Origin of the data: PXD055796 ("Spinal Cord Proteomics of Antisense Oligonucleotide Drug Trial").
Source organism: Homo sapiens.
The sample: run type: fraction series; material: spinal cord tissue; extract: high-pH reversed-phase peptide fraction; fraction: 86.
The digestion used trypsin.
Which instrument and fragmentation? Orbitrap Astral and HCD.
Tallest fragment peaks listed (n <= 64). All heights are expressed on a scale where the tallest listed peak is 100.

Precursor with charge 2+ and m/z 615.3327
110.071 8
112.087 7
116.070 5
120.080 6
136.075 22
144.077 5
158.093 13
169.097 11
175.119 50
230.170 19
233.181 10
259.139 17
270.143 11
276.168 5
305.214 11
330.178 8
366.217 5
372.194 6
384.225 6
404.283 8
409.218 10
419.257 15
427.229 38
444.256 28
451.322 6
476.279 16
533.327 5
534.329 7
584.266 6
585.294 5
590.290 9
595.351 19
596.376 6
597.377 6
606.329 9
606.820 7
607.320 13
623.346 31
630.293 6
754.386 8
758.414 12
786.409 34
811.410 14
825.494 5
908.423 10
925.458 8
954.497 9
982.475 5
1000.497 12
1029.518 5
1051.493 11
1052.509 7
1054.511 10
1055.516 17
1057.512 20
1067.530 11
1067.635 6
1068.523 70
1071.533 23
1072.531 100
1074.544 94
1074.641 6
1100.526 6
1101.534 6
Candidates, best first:
#1 (tmtpro)-NGFYPATR, secure
Formula: C50[13C]7H85N13[15N]2O15 | Intensity explained: 42% | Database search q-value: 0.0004 | From protein: Complement factor H (CFH, P08603) | Organism: Homo sapiens | Measured neutral mass: 1228.651 Da | Order taken from the database: P5-A6
Peak identities:
  175.119 y_1
  276.168 y_2
  444.256 y_4
  607.320 y_5
  754.386 y_6
  811.410 y_7
  419.257 b_1
  476.279 b_2
  623.346 b_3
  786.409 b_4
  954.497 b_6
  158.093 y_1-NH3
  259.139 y_2-NH3
  330.178 y_3-NH3
  427.229 y_4-NH3
  590.290 y_5-NH3
  595.351 a_3
  758.414 a_4
  606.329 parent-H2O++
  606.820 parent-NH3++
  270.143 internal PAT
  112.087 imm(R-NH3)
  120.080 imm(F)
  136.075 imm(Y)
  305.214 tag ion